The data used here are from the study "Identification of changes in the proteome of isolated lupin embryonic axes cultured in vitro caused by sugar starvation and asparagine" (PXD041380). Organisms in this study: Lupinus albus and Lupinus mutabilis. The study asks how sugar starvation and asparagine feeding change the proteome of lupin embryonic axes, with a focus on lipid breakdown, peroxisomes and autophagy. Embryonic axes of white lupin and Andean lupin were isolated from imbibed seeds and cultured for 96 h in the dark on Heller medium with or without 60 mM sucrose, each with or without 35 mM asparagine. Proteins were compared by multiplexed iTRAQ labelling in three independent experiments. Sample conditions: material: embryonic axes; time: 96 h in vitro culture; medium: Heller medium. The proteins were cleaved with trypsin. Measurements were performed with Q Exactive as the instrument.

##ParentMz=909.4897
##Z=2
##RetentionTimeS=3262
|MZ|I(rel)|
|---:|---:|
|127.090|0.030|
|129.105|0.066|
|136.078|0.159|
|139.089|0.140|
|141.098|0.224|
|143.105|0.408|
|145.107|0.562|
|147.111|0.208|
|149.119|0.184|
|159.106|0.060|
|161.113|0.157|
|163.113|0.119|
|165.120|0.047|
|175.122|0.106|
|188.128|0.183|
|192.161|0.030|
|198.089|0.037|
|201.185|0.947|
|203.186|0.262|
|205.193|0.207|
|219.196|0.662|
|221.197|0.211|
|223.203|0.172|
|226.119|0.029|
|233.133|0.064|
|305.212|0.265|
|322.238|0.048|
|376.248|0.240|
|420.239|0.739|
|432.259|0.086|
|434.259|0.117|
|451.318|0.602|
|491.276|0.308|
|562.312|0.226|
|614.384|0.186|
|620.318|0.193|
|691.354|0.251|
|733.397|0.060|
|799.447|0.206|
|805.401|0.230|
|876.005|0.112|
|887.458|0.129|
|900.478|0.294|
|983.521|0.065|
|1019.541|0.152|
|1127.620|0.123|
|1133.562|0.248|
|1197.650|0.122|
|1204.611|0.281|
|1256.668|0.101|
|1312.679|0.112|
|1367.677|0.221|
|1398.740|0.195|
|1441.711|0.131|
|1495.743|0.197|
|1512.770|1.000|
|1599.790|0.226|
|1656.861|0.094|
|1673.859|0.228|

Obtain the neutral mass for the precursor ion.
Computed: 1816.965 Da. Method: (m/z − 1.00728) × 2.

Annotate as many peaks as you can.
136.08 -> imm(Y) | 305.21 -> whole tag | 420.24 -> b1 | 451.32 -> y1 | 491.28 -> b2 | 562.31 -> b3 | 614.38 -> y2 | 620.32 -> y8-NH3++ | 691.35 -> b4 | 799.45 -> y4 | 805.40 -> b5 | 900.48 -> p-H2O++ | 1019.54 -> b7 | 1127.62 -> y7 | 1133.56 -> b8 | 1204.61 -> b9 | 1256.67 -> y8 | 1367.68 -> b10 | 1398.74 -> y10

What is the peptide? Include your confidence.
1) [iTRAQ8plex]-DAAENTLNAYK[iTRAQ8plex]	0.90

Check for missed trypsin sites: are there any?
No.

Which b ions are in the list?
b1, b2, b3, b4, b5, b7, b8, b9 and b10.

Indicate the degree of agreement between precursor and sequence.
Error in ppm: -7.3 (calculated m/z 909.4963).